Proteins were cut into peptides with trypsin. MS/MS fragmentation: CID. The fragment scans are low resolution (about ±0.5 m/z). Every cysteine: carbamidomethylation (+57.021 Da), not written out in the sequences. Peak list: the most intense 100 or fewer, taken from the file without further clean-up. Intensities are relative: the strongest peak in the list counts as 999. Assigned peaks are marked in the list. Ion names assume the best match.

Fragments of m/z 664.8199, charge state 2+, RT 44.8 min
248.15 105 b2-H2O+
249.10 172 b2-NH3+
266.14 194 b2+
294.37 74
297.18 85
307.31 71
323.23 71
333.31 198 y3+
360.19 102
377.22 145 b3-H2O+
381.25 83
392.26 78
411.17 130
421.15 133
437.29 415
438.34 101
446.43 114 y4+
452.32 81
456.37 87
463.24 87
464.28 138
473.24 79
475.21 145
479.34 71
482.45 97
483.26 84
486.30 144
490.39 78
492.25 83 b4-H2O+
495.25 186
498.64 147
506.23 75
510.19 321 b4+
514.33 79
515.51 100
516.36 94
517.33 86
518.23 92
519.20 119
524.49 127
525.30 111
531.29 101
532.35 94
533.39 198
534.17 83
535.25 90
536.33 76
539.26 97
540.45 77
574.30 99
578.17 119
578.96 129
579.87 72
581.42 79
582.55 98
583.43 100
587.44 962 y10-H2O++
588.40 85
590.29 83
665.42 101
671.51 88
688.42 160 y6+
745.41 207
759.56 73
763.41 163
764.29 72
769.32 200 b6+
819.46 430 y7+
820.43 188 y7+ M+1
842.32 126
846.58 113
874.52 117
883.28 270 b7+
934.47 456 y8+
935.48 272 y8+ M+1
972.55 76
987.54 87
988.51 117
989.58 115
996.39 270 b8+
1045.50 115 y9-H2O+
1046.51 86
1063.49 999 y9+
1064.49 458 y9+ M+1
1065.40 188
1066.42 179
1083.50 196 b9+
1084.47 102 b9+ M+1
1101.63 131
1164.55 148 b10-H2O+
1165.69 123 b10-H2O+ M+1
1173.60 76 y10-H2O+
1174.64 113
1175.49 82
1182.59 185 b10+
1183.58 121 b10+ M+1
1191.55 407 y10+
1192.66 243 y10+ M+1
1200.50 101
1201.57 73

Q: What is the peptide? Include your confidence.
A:
#1 HQEDMQNLSVK	high, 99%